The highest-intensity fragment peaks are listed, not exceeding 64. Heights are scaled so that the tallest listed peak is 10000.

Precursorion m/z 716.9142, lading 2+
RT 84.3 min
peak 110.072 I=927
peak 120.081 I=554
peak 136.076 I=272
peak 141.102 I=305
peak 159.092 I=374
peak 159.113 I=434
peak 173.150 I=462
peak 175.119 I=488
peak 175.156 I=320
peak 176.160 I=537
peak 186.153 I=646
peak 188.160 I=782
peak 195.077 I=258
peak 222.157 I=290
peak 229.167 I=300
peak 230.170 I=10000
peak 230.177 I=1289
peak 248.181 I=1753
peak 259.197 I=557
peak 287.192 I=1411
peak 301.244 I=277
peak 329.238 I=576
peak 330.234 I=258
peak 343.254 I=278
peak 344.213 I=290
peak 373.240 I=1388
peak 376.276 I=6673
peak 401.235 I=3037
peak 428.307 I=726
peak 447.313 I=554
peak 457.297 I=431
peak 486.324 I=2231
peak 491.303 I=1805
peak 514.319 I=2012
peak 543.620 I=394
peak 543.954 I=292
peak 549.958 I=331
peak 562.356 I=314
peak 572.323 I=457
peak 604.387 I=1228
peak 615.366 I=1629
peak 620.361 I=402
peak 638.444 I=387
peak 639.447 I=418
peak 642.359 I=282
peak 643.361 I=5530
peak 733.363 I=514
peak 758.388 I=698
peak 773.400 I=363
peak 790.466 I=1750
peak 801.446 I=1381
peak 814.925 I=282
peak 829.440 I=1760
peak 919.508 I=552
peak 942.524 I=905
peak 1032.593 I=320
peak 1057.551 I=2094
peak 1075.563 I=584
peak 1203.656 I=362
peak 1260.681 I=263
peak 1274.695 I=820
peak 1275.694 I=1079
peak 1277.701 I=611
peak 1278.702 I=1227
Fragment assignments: 230.170: intact tag, 376.276: y1, 643.361: b4, 401.235: b2, 486.324: a3, 1057.551: b7, 514.319: b3, 491.303: y2, 829.440: b5, 790.466: y4, 615.366: a4, 287.192: b1, 373.240: a2, 801.446: a5, 604.387: y3, 942.524: b6, 259.197: a1, 919.508: y5, 159.092: immonium W, 1032.593: y6
First choice: [+229.1629]-GNLEWLDK[+229.1629]
Confidence: firm, 99%
Modified residues: a TMT 6/10/11-plex tag on the N-terminus and a TMT 6/10/11-plex tag on K8
Chemical formula: C60[13C]8H107N13[15N]2O18
Explained intensity: 67%
Cleavages seen: 7 of 7
Protein: Vacuolar protein-sorting-associated protein 25 (VPS25, Q9BRG1)
Position in protein: 85-92
Measured neutral mass: 1431.814 Da
Stretches of unproven order: none

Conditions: In terms of species, the sample is from Homo sapiens. The peptides result from digestion with trypsin. Mass spectrometer: Q Exactive HF. Fragmentation method: HCD.